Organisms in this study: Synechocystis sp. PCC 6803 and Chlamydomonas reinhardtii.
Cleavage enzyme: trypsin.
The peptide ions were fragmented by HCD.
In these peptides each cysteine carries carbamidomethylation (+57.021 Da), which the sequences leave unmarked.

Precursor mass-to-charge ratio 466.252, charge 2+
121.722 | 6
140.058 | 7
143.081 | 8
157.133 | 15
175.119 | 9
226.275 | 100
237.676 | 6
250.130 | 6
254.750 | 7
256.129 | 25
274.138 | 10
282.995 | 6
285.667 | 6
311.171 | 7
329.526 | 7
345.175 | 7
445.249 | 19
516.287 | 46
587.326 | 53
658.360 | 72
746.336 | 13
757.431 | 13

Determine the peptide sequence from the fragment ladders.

The precursor, m/z 466.252 with charge state 2+, has neutral mass 930.489 Da.

y series, C-terminal end first, starting from the mass of water plus a proton (19.018):
y1 175.119: +156.101 = R
y? 445.249: +270.130 = a gap that could be N + R
y? 516.287: +71.038 = A
y? 587.326: +71.039 = A
y? 658.360: +71.034 = A
y? 757.431: +99.071 = V
From: last y ion; to: whole peptide (MH+); difference: 174.07 = a mass that would fit S + S

Take a proton (1.007) as the start and read the b series from the N-terminus:
b? 274.138: +273.131 = a gap that could be C(+57.02) + L/I, or S + W
b? 345.175: +71.037 = A

These steps get as far as [gap 174.07]VAAA[gap 270.130]R, leaving the gaps open.

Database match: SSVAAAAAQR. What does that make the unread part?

- SS: calculated 174.064, observed 174.07
- AAQ: calculated 270.133, observed 270.130
The whole peptide comes to 930.488 Da, against 930.489 measured.

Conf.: firm, 99%
Peaks accounted for:
mz,ion
175.119,y1
445.249,y4
516.287,y5
587.326,y6
658.360,y7
757.431,y8
274.138,b3
345.175,b4
256.129,b3-H2O
143.081,internal-AA